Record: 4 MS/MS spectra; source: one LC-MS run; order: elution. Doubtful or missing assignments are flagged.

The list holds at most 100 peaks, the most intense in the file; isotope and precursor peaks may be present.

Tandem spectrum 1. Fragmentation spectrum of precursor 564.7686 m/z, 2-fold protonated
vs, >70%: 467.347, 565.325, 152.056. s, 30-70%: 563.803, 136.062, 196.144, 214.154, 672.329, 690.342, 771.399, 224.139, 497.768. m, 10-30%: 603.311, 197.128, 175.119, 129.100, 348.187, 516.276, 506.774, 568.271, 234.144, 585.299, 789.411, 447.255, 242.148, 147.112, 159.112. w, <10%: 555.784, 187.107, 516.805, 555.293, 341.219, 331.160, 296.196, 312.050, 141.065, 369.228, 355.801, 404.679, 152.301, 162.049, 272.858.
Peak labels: y1 +K = 147.112, y2 +S = 234.144, y3 +N = 348.187, y4 +V = 447.255, b2 +QL = 242.148, b3 +V = 341.219, y1-H2O = 129.100, y3-NH3 = 331.160, y5-H3PO4 = 516.276, y6-H3PO4 = 603.311, y7-H3PO4 = 690.342, y8-H3PO4 = 789.411, b2-H2O = 224.139, a2 = 214.154
Candidates, best first:
1) QLVSSS(+79.97)VNSK	0.60
2) QLVSS(+79.97)SVNSK	0.25
3) QLVS(+79.97)SSVNSK	0.15

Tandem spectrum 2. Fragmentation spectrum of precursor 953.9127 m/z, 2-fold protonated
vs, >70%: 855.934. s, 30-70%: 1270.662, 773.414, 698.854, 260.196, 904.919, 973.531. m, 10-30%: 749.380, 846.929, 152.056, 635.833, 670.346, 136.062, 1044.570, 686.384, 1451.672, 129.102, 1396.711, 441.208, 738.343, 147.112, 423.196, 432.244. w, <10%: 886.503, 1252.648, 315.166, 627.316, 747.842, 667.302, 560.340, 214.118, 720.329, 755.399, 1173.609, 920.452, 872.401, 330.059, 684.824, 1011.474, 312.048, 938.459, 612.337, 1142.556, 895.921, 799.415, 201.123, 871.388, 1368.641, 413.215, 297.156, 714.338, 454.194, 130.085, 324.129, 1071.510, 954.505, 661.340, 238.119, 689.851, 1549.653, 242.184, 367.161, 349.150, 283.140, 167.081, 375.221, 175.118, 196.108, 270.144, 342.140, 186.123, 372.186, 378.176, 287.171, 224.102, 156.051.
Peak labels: y1 +K = 147.112, y2 +L = 260.196, y3 +D = 375.221, y4 +G = 432.244, y5 +K = 560.340, y8 +SGS(+79.97) = 871.388, y10 +SI = 1071.510, y11 +A = 1142.556, y13 +PE = 1368.641, y13^2 = 684.824, b3 +GGV = 214.118, b4 +T = 315.166, b5 +G = 372.186, y1-H2O = 129.102, y1-NH3 = 130.085, y2-H2O = 242.184, y7-H3PO4 = 686.384, y8-H3PO4 = 773.414, y9-H3PO4 = 886.503, y10-H3PO4 = 973.531, y11-H3PO4 = 1044.570, y12-H3PO4 = 1173.609, y13-H3PO4 = 1270.662, y13-H3PO4^2 = 635.833, y15-H3PO4^2 = 747.842, b3-H2O = 196.108, b4-H2O = 297.156, b6-H3PO4 = 441.208, b8-H3PO4 = 667.302, b9-H3PO4 = 738.343, b11-H3PO4 = 938.459, b17-H3PO4 = 1549.653, a3 = 186.123, a4 = 287.171, prec-H3PO4^2 = 904.919, internal VT = 201.123
Candidates, best first:
1) GGVTGS(+79.97)PEASISGS(+79.97)KGDLK	0.95

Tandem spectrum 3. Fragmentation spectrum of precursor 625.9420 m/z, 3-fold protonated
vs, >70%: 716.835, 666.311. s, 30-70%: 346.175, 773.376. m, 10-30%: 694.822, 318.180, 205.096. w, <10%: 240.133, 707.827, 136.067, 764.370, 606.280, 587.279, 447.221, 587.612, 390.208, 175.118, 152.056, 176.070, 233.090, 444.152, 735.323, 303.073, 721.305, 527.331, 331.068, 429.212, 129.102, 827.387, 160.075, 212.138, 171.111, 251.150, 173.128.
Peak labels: y1 +R = 175.118, y3 +SQ = 390.208, y5 +SE = 606.280, y6 +E = 735.323, y11^2 = 666.311, y12^2 +T = 716.835, y13^2 +L = 773.376, b2 +S(+79.97)Y = 331.068, b3 +L = 444.152, y12-H2O^2 = 707.827, y13-H2O^2 = 764.370, b2-H3PO4 = 233.090, b3-H3PO4 = 346.175, b4-H3PO4 = 447.221, b12-H3PO4^2 = 694.822, a2 = 303.073
Candidates, best first:
1) S(+79.97)YLTPVRDEESESQR	0.99

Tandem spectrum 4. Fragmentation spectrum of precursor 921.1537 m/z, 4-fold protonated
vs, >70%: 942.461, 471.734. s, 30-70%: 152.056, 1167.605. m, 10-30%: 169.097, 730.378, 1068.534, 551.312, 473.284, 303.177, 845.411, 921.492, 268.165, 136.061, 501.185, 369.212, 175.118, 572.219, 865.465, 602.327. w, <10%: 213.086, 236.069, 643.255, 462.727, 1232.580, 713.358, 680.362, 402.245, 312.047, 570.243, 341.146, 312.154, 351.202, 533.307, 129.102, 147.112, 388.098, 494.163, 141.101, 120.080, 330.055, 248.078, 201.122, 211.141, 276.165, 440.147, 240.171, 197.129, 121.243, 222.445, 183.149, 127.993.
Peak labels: y1 +R = 175.118, y2 +Q = 303.177, y3 +V = 402.245, y4 +A = 473.284, y5 +E = 602.327, y6 +Q = 730.378, y7 +D = 845.411, y8 +P = 942.461, y8^2 = 471.734, b6 = 551.312, b11 = 1068.534, b12 +V = 1167.605, y6-NH3 = 713.358, y8-H2O^2 = 462.727, b6-H2O = 533.307, internal PA-CO = 141.101, internal PA = 169.097, internal PL-CO = 183.149, internal VP = 197.129, internal VT = 201.122, internal PL = 211.141, internal PD = 213.086, internal PAV = 268.165, internal PVD = 312.154, internal PDQ = 341.146, internal TPAV = 369.212, internal PVDEE = 570.243
Candidates, best first:
1) GPSPLVTM(+15.99)TPAVPAVT(+79.97)PVDEESS(+79.97)DGEPDQEAVQR	0.40
2) GPSPLVTM(+15.99)TPAVPAVT(+79.97)PVDEES(+79.97)SDGEPDQEAVQR	0.35
3) GPSPLVTM(+15.99)TPAVPAVTPVDEES(+79.97)S(+79.97)DGEPDQEAVQR	0.10

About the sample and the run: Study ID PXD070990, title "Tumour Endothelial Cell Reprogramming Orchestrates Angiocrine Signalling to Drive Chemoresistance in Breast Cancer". Sample origin: Mus musculus. The protease used was trypsin. Measurements were performed with Q Exactive as the instrument.